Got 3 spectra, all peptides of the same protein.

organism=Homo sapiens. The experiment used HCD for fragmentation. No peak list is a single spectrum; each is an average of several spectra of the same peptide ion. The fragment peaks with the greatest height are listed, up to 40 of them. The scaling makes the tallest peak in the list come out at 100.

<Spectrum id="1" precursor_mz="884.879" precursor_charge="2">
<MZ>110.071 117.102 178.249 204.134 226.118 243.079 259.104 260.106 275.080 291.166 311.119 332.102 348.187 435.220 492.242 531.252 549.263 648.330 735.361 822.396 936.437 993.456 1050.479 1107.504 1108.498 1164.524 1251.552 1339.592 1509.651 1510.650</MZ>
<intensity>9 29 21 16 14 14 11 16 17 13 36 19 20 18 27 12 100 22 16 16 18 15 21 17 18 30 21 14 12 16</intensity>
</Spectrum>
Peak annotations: 549.263 is y7; 1164.524 is y16; 492.242 is y6; 648.330 is y8; 1050.479 is y14; 1251.552 is y17; 348.187 is y4; 332.102 is int(C[+57.0215]GGG); 936.437 is y12; 435.220 is y5; 1108.498 is y15 isotope; 275.080 is int(C[+57.0215]GG); 1107.504 is y15; 735.361 is y9; 822.396 is y10; 1510.650 is y21 isotope; 260.106 is b2; 204.134 is y2; 993.456 is y13; 291.166 is y3; 1509.651 is y21; 531.252 is y7-H2O; 259.104 is int(GGGS)
Call: VC[+57.0215]GGGSSGGGGGGSSVGGSGSGK [99%]

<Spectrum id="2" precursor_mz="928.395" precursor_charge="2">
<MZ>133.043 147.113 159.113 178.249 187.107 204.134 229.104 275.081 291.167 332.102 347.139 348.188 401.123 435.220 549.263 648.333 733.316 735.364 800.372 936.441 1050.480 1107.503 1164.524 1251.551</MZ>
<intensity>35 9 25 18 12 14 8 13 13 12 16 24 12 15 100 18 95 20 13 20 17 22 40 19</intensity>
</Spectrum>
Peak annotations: 549.263 is y7; 1164.524 is y16; 133.043 is immonium C(cam); 159.113 is a2; 348.188 is y4; 1107.503 is y15; 735.364 is y9; 936.441 is y12; 1251.551 is y17; 648.333 is y8; 1050.480 is y14; 347.139 is b3; 435.220 is y5; 204.134 is y2; 291.167 is y3; 275.081 is int(C[+57.0215]GG); 187.107 is b2; 332.102 is int(C[+57.0215]GGG); 147.113 is y1
Call: SVC[+57.0215]GGGSSGGGGGGSSVGGSGSGK [99%]

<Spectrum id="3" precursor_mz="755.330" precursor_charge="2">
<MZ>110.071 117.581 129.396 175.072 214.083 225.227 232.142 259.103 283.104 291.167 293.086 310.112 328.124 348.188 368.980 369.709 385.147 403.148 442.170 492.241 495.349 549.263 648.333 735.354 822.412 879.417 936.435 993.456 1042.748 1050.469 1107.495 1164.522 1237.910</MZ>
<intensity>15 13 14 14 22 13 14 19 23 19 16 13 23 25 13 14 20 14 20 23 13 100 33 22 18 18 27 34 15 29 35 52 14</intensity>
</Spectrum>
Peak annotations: 549.263 is y7; 1164.522 is y16; 1107.495 is y15; 993.456 is y13; 648.333 is y8; 1050.469 is y14; 936.435 is y12; 348.188 is y4; 492.241 is y6; 328.124 is b5-H2O; 735.354 is y9; 385.147 is b6-H2O; 442.170 is b7-H2O; 291.167 is y3; 259.103 is b4; 879.417 is y11; 175.072 is int(SS)
Call: GGGSSGGGGGGSSVGGSGSGK [99%]

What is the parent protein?
Loricrin (LORICRIN, P23490).

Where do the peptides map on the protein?
SVCGGGSSGGGGGGSSVGGSGSGK (270-293), VCGGGSSGGGGGGSSVGGSGSGK (271-293), GGGSSGGGGGGSSVGGSGSGK (273-293).

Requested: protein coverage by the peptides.
8% of the protein: 24 of 312 residues.